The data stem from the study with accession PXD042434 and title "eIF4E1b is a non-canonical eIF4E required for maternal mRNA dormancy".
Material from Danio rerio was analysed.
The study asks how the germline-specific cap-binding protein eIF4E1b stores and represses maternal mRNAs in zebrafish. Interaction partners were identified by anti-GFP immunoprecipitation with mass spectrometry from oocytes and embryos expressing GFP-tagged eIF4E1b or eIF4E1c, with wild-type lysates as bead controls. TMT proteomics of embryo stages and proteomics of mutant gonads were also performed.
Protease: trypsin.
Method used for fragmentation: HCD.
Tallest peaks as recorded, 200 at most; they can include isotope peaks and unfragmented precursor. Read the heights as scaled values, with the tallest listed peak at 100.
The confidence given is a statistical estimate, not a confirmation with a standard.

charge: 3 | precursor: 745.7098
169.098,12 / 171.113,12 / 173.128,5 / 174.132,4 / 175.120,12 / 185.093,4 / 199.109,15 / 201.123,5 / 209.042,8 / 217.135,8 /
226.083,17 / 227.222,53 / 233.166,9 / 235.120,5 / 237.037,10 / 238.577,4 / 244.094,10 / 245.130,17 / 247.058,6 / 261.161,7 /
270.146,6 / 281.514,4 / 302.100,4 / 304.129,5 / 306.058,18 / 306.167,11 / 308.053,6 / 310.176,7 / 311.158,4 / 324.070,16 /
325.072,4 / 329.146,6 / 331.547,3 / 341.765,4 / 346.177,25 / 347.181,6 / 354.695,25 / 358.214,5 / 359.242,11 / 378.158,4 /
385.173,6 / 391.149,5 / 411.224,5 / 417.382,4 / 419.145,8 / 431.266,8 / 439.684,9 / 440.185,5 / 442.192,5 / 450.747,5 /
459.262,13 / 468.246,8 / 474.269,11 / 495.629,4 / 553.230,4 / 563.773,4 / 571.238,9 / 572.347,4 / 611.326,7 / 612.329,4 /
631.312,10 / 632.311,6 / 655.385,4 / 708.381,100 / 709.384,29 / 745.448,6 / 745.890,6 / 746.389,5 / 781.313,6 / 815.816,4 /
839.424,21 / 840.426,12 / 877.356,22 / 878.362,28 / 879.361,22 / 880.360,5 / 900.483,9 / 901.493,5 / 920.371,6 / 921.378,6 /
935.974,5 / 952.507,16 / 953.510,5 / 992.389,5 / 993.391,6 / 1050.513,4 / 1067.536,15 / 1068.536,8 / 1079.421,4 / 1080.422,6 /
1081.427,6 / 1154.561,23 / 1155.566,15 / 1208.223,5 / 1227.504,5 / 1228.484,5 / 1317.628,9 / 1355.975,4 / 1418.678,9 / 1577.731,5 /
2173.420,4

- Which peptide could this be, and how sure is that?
  1) TPFLLSGTTYSDLMPHDLAR (confidence 99%)

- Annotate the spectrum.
  708.381: y6+, 709.384: y6+ 13C, 354.695: y6++, 346.177: b3+, 1154.561: y10+, 839.424: y7+, 245.130: int. PF, 952.507: y8+, 199.109: b2+, 1155.566: y10+ 13C, 1067.536: y9+, 459.262: b4+, 840.426: y7+ 13C, 171.113: a2+, 175.120: y1+, 306.167: y5++, 359.242: y3+, 474.269: y4+, 1317.628: y11+, 900.483: b9-H2O+, 233.166: int. FL-CO, 1418.678: y12+, 217.135: int. PF-CO, 468.246: y8-NH3++, 431.266: a4+, 1068.536: y9+ 13C, 611.326: y5+, 261.161: int. FL, 347.181: b3+ 13C, 358.214: int. PFL, 201.123: int. LS, 953.510: y8+ 13C, 235.120: int. PH, 901.493: b9-H2O+ 13C, 173.128: int. LS-CO, 572.347: b5+, 612.329: y5+ 13C, 1050.513: y9-NH3+

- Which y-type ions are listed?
  y1, y3, y4, y5, y6, y7, y8, y9, y10, y11 and y12.

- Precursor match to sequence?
  m/z calculated: 745.7087. Resulting error: +1.5 ppm.